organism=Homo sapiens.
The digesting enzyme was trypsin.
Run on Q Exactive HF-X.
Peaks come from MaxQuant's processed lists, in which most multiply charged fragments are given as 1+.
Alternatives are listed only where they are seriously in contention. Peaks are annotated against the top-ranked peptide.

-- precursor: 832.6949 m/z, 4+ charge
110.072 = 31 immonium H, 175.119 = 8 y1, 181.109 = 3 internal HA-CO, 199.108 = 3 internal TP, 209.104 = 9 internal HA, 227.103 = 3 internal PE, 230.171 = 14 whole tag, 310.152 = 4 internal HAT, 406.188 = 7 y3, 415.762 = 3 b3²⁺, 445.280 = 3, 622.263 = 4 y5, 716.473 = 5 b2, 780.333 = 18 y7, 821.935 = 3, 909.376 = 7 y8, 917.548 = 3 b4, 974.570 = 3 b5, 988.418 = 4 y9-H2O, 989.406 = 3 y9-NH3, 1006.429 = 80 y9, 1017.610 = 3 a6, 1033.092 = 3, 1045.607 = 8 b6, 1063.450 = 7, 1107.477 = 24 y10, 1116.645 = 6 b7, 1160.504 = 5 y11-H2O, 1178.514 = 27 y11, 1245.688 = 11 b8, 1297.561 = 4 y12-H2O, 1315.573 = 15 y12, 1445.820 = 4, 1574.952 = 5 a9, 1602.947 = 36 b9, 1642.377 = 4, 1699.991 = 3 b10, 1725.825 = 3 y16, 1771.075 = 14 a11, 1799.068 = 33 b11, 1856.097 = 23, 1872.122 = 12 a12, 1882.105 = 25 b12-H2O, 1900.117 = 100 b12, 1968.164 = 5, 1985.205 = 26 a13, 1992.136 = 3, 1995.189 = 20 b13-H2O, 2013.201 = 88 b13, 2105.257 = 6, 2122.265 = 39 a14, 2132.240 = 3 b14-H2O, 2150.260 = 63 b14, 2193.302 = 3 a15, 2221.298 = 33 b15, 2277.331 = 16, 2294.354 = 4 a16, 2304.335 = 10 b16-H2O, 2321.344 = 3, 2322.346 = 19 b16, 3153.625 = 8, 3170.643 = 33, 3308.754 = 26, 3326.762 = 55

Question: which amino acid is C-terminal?
Residue: arginine (R).

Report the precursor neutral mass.
Mass (neutral) 3326.750 Da, computed as (m/z − 1.00728) × 4.

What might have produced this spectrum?
[TMT6plex]-K[TMT6plex]ENSGAAEK[TMT6plex]PVTIHATPEGTSEAC[Carbamidomethyl]R (high, 99%)

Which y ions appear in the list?
y1, y3, y5, y7, y8, y9, y10, y11, y12 and y16.

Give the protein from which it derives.
Insulin-like growth factor 2 mRNA-binding protein 2 (IGF2BP2, Q9Y6M1), residues 232 to 256.